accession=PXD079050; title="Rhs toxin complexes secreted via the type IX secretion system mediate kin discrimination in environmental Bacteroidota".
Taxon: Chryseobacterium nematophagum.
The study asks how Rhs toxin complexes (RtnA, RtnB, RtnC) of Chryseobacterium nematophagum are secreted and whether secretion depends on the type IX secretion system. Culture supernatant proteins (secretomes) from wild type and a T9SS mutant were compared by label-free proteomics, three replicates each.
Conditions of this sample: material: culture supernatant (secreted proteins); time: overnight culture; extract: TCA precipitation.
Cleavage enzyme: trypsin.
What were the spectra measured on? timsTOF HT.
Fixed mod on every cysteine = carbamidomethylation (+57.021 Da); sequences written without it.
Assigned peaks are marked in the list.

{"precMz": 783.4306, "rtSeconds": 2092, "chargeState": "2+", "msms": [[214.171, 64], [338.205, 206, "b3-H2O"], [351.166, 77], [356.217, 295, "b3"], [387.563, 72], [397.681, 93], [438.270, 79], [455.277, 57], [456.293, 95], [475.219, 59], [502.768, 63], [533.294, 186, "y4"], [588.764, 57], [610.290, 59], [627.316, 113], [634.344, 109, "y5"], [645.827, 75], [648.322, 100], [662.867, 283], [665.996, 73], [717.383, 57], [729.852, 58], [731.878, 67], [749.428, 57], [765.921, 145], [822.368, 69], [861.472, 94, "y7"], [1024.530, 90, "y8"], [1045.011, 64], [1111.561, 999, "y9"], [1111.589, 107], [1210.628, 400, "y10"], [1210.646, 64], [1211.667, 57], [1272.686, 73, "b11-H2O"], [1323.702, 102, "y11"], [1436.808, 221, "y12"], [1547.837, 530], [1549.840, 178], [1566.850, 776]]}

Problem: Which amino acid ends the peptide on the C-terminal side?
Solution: Lysine, written K.

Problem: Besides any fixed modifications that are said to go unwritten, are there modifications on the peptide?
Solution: The answer is yes: deamidation on Q11.

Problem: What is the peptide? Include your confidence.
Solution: ELLVSYNLTKQ[Deamidated]EK (prob. 0.95)

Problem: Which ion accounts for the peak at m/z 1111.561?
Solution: The peak at m/z 1111.561 is assigned to y9, which represents the last 9 residues (SYNLTKQEK), charge 1+.

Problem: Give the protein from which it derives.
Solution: Uncharacterized protein (D1632_00145, A0A3M7LEV2), residues 128 to 140 (other genes whose proteins hold it: 3).

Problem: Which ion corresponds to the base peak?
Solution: The peak at m/z 1111.561 belongs to y9, i.e. the last 9 residues (SYNLTKQEK), charge 1+.

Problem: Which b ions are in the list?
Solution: b3.